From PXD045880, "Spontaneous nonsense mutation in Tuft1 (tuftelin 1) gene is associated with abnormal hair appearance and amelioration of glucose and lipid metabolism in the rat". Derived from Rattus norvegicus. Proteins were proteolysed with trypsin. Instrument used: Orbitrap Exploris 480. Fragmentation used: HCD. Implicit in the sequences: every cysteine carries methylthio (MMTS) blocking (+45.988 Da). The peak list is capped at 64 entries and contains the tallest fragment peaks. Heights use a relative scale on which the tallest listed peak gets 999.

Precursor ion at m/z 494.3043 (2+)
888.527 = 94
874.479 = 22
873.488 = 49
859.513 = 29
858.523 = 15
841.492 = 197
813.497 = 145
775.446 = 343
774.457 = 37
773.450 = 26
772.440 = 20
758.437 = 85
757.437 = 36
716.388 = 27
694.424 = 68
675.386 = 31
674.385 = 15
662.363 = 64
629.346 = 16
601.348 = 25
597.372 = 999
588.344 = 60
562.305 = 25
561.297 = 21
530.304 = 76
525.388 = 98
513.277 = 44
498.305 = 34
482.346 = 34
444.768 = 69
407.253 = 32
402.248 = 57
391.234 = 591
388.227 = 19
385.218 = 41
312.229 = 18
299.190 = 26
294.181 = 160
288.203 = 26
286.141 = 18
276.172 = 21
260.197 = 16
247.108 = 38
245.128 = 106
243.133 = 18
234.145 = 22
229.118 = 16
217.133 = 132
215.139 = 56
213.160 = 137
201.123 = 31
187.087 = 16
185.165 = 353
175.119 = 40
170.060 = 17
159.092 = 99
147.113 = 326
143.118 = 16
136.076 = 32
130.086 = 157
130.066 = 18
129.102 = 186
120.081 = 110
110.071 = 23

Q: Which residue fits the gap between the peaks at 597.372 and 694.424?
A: The distance between the peaks is 97.052, which fits the residue mass of proline (P), 97.053.

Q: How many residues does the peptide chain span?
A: The peptide has 8 residues.

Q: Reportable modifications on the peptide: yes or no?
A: Nope.

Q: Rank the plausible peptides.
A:
1. VIIRDPFK - 99%

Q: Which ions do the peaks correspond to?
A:
120.081 → imm. F
129.102 → y1-H2O
130.086 → y1-NH3
147.113 → y1
185.165 → a2
213.160 → b2
217.133 → internal PF-CO
245.128 → internal PF
276.172 → y2-H2O
294.181 → y2
299.190 → b5(2+)
385.218 → internal IRD
388.227 → y6(2+)
391.234 → y3
444.768 → y7(2+)
482.346 → b4
498.305 → internal IIRD
597.372 → b5
662.363 → y5
694.424 → b6
757.437 → y6-H2O
775.446 → y6
813.497 → a7
841.492 → b7
888.527 → y7
Looks chimeric with: LVVLGSGGVGK, charge 2, m/z 493.31; its peaks: b3 312.229, y7 561.297, y8 674.385, y9 773.450